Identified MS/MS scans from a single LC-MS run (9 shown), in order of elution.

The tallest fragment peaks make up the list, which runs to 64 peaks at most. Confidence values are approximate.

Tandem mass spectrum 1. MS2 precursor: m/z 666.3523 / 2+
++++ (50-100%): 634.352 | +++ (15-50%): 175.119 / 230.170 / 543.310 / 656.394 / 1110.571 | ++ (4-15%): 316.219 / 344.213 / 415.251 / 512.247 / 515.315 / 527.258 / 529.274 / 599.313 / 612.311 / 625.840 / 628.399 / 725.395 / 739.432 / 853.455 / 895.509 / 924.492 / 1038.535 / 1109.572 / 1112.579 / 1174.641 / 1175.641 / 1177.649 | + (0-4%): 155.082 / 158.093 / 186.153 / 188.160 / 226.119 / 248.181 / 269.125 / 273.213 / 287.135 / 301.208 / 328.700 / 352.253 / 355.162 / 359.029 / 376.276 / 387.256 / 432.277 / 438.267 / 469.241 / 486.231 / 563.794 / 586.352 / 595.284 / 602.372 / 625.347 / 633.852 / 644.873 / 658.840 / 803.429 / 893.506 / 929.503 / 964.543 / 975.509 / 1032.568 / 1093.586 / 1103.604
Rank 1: [TMT6plex]-NAQLM[Oxidation]PGAER
Conf.: 99%
Species: Drosophila melanogaster
Fragment annotation: 634.35 = p-CH4SO^2, 543.31 = b3, 230.17 = tag ion, 656.39 = b4, 175.12 = y1, 739.43 = b5-CH4SO, 344.21 = b1, 529.27 = y5, 512.25 = y5-NH3, 415.25 = b2, 628.40 = a4, 924.49 = y9-CH4SO, 612.31 = y6-CH4SO, 515.32 = a3, 316.22 = a1, 725.40 = y7-CH4SO, 853.46 = y8-CH4SO, 387.26 = a2, 355.16 = internal PGAE, 803.43 = b5, 226.12 = internal PGA, 486.23 = y9-NH3^2, 158.09 = y1-NH3, 964.54 = b8-CH4SO, 893.51 = b7-CH4SO, 287.14 = y2-NH3, 1093.59 = b9-CH4SO

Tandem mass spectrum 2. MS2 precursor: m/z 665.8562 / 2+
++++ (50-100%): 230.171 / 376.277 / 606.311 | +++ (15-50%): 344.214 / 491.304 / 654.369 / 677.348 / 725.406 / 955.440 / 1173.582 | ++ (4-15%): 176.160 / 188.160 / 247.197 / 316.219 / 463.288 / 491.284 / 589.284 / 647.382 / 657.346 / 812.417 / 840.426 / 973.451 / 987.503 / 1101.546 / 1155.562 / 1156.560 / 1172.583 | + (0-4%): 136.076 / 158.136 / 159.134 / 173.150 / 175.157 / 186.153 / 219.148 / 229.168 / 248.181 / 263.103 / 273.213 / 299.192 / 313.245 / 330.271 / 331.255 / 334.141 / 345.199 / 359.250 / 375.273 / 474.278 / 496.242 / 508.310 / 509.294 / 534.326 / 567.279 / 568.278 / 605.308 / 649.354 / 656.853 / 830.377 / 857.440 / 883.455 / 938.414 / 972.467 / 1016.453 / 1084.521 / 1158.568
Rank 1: [TMT6plex]-NFDAYDK[TMT6plex]
Conf.: 99%
Species: Drosophila melanogaster
Fragment annotation: 230.17 = tag ion, 376.28 = y1, 606.31 = b3, 344.21 = b1, 725.41 = y4, 955.44 = b6, 677.35 = b4, 491.30 = y2, 654.37 = y3, 463.29 = a2, 316.22 = a1, 491.28 = b2, 657.35 = p-NH3^2, 987.50 = y6, 589.28 = b3-NH3, 656.85 = p-H2O^2, 649.35 = a4, 938.41 = b6-NH3, 474.28 = y2-NH3, 334.14 = internal FDA, 359.25 = y1-NH3, 263.10 = internal FD, 136.08 = immonium Y

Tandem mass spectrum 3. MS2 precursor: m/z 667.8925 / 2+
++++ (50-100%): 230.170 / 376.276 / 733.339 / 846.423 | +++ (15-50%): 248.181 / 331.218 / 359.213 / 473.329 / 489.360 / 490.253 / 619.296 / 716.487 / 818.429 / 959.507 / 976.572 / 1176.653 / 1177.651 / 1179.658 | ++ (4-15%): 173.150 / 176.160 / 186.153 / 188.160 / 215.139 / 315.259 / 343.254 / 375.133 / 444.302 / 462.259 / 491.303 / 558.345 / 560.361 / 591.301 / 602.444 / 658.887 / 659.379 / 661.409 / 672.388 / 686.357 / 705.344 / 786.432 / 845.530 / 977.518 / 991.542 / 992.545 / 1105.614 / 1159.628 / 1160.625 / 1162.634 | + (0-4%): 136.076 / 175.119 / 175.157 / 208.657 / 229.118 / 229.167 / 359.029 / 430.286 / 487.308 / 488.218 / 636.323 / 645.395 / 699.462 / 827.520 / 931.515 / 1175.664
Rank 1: [TMT6plex]-EMENLIK[TMT6plex]
Conf.: 99%
Fragment annotation: 230.17 = tag ion, 376.28 = y1, 733.34 = b4, 846.42 = b5, 359.21 = b1, 619.30 = b3, 489.36 = y2, 331.22 = a1, 959.51 = b6, 818.43 = a5, 716.49 = y4, 490.25 = b2, 976.57 = y6, 602.44 = y3, 845.53 = y5, 659.38 = p-NH3^2, 591.30 = a3, 705.34 = a4, 462.26 = a2, 658.89 = p-H2O^2, 375.13 = internal MEN, 931.52 = a6, 699.46 = y4-NH3, 488.22 = internal MENL, 827.52 = y5-H2O
Probably co-isolated: [TMT6plex]-ISGWTSPK[TMT6plex], charge 2, m/z 667.40; its peaks: 430.29 = b2, 473.33 = y2, 487.31 = b3, 560.36 = y3, 661.41 = y4, 991.54 = y7

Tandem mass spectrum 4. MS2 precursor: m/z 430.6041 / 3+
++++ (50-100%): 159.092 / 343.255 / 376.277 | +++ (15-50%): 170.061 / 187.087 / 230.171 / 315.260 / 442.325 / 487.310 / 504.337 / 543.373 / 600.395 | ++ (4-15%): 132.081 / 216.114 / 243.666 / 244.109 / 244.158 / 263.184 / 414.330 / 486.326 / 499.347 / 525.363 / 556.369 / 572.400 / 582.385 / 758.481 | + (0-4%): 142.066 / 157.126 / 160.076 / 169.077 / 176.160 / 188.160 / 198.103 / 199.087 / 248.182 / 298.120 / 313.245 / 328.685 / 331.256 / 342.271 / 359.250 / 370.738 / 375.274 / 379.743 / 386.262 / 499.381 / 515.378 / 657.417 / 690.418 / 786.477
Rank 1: [TMT6plex]-LVTGWQK[TMT6plex]
Conf.: 90%
Fragment annotation: 159.09 = immonium W, 376.28 = y1, 343.26 = b1, 230.17 = tag ion, 600.40 = b4, 504.34 = y2, 487.31 = y2-NH3, 442.33 = b2, 543.37 = b3, 315.26 = a1, 582.39 = b4-H2O, 414.33 = a2, 216.11 = internal GW-CO, 525.36 = b3-H2O, 244.16 = y2-NH3^2, 486.33 = y2-H2O, 758.48 = a5, 244.11 = internal GW, 572.40 = a4, 515.38 = a3, 359.25 = y1-NH3, 786.48 = b5, 690.42 = y3

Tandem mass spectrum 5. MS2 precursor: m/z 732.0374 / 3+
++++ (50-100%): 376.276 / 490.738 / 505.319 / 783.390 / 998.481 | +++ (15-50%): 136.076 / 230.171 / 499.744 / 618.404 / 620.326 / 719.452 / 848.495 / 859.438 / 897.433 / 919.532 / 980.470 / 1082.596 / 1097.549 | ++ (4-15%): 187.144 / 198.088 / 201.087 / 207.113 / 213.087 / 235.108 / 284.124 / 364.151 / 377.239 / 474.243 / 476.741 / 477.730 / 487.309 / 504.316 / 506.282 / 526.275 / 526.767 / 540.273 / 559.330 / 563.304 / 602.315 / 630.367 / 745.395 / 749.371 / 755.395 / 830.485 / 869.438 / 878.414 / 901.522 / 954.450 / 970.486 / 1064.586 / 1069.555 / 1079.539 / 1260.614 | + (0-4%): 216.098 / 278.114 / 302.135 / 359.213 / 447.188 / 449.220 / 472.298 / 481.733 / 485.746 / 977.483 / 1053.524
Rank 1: [TMT6plex]-EISADNISSAVEQFGNQR
Conf.: 90%
Species: Drosophila melanogaster
Fragment annotation: 1097.55 = p^2, 230.17 = tag ion, 859.44 = b6, 745.40 = b5, 878.41 = y7, 474.24 = y4, 559.33 = b3, 630.37 = b4, 749.37 = y6, 472.30 = b2, 977.48 = y8, 359.21 = b1

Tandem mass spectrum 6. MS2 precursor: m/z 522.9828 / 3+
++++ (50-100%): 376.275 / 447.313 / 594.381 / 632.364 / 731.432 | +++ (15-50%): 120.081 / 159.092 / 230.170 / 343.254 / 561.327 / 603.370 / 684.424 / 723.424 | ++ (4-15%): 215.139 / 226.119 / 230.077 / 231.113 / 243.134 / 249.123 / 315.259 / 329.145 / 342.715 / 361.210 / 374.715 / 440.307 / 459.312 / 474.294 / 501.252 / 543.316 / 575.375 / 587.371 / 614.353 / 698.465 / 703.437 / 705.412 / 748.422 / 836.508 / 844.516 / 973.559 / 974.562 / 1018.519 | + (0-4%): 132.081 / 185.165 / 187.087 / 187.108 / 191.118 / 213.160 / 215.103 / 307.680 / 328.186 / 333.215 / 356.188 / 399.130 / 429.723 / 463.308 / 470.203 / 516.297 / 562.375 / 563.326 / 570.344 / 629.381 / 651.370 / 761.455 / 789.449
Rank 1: [TMT6plex]-MLSAVIEFAK[TMT6plex]
Conf.: 99%
Species: Drosophila melanogaster
Fragment annotation: 632.36 = b4, 731.43 = b5, 447.31 = y2, 376.28 = y1, 594.38 = y3, 723.42 = y4, 120.08 = immonium F, 561.33 = b3, 230.17 = tag ion, 844.52 = b6, 614.35 = b4-H2O, 703.44 = a5, 474.29 = b2, 974.56 = b7 M+1, 361.21 = b1, 973.56 = b7, 705.41 = y4-H2O, 543.32 = b3-H2O, 243.13 = internal IE, 215.14 = internal IE-CO, 836.51 = y5, 185.17 = internal VI-CO, 333.22 = a1, 213.16 = internal VI

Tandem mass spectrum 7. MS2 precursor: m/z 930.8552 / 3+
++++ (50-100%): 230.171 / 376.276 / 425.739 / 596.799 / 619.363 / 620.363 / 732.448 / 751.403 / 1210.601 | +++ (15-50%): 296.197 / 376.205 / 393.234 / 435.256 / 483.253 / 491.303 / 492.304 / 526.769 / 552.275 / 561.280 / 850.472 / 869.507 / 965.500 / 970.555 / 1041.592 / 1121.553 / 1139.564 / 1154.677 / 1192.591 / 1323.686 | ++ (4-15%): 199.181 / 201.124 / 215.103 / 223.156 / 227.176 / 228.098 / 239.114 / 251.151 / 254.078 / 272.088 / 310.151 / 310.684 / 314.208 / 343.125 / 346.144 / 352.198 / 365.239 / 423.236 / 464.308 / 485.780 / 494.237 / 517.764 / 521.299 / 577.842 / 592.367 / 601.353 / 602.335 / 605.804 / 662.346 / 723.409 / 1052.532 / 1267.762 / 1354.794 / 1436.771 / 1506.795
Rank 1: [TMT6plex]-YVQMVDSSAIISLIATHLQDK[TMT6plex]
Conf.: 99%
Species: Drosophila melanogaster
Fragment annotation: 620.36 = b3, 619.36 = y3, 376.28 = y1, 732.45 = y4, 751.40 = b4, 230.17 = tag ion, 1210.60 = b9, 1041.59 = y7, 869.51 = y5, 850.47 = b5, 492.30 = b2, 965.50 = b6, 491.30 = y2, 970.56 = y6, 393.23 = b1, 435.26 = y5^2, 1323.69 = b10, 1154.68 = y8, 1139.56 = b8, 1192.59 = b9-H2O, 1121.55 = b8-H2O, 296.20 = internal IIS-H2O, 239.11 = internal TH, 1052.53 = b7, 602.34 = y3-NH3, 251.15 = internal HL, 365.24 = a1, 1354.79 = y10, 310.15 = internal ATH, 314.21 = internal IIS, 201.12 = internal IS, 215.10 = internal VD, 346.14 = internal MVD, 223.16 = internal HL-CO, 485.78 = y6^2, 521.30 = y7^2, 423.24 = internal IATH, 352.20 = internal THL, 464.31 = a2, 199.18 = internal II-CO, 1436.77 = b11, 1267.76 = y9, 227.18 = internal II, 601.35 = y3-H2O, 723.41 = a4, 577.84 = y8^2, 494.24 = internal HLQD, 592.37 = a3

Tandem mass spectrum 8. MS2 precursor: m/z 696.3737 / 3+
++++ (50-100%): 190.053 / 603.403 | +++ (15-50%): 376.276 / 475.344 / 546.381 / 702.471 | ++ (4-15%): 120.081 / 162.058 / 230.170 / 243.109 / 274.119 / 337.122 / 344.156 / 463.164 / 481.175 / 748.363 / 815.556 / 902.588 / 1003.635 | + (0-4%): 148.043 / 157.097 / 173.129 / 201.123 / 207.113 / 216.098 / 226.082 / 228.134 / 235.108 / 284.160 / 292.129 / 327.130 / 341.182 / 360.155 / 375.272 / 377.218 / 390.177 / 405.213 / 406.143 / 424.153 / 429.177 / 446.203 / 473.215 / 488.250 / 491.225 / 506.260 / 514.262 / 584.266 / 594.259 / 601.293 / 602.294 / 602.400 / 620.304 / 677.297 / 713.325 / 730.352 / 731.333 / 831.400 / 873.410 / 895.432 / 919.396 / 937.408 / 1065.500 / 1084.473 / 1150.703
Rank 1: [Acetyl]-M[Oxidation]FSGLTNQFTSLVGAVK[TMT6plex]
Conf.: 99%
Species: Drosophila melanogaster
Fragment annotation: 603.40 = y4, 190.05 = b1, 376.28 = y1, 702.47 = y5, 475.34 = y2, 546.38 = y3, 120.08 = immonium F, 463.16 = b4-H2O, 230.17 = tag ion, 337.12 = b2, 902.59 = y7, 1003.64 = y8, 815.56 = y6, 274.12 = internal FSG-H2O, 481.18 = b4, 243.11 = internal NQ, 162.06 = a1, 344.16 = internal TNQ, 937.41 = b8, 424.15 = b3, 207.11 = internal FS-CO, 235.11 = internal FS, 406.14 = b3-H2O, 1150.70 = y9, 292.13 = internal FSG, 594.26 = b5, 491.23 = internal TNQF, 919.40 = b8-H2O, 390.18 = internal NQF, 216.10 = internal TN, 228.13 = internal VGA, 173.13 = internal SL-CO, 677.30 = b6-H2O, 873.41 = b8-CH4SO, 360.16 = b3-CH4SO, 201.12 = internal SL, 157.10 = internal VG, 405.21 = internal FSGL, 1084.47 = b9

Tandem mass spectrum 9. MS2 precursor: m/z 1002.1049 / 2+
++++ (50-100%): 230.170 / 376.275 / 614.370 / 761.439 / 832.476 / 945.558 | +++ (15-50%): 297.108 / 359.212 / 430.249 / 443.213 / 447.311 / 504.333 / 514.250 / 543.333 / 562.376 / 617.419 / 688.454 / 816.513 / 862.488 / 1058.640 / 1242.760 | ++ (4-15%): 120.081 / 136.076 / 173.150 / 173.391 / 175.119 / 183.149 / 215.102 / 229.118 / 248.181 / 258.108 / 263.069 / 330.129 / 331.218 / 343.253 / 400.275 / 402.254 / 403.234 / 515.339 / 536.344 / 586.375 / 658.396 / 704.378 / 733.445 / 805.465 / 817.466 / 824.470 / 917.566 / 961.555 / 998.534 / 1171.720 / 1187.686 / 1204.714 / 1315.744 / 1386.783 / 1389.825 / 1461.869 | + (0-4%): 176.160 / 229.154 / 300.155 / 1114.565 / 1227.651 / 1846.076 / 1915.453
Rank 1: [TMT6plex]-EALAFAILEQALGAK[TMT6plex]
Conf.: 99%
Species: Drosophila melanogaster
Fragment annotation: 230.17 = tag ion, 376.28 = y1, 614.37 = b4, 832.48 = b6, 761.44 = b5, 945.56 = b7, 543.33 = b3, 430.25 = b2, 504.33 = y3, 1058.64 = b8, 359.21 = b1, 617.42 = y4, 688.45 = y5, 447.31 = y2, 816.51 = y6, 1242.76 = y10, 120.08 = immonium F, 402.25 = a2, 515.34 = a3, 331.22 = a1, 1187.69 = b9, 1386.78 = b11, 1315.74 = b10, 1389.83 = y11, 733.45 = a5, 403.23 = internal ALAF, 1171.72 = y9, 917.57 = a7, 258.11 = internal EQ, 586.38 = a4

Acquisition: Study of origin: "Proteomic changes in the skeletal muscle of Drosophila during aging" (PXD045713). The sample analysed here came from Drosophila melanogaster. Sample conditions: run type: fraction series; strain: w1118; material: thorax (skeletal muscle), male; mixed conditions: age 1 week and 8 weeks; fraction: 15. Proteins were digested with trypsin. These are HCD spectra acquired on Orbitrap Fusion.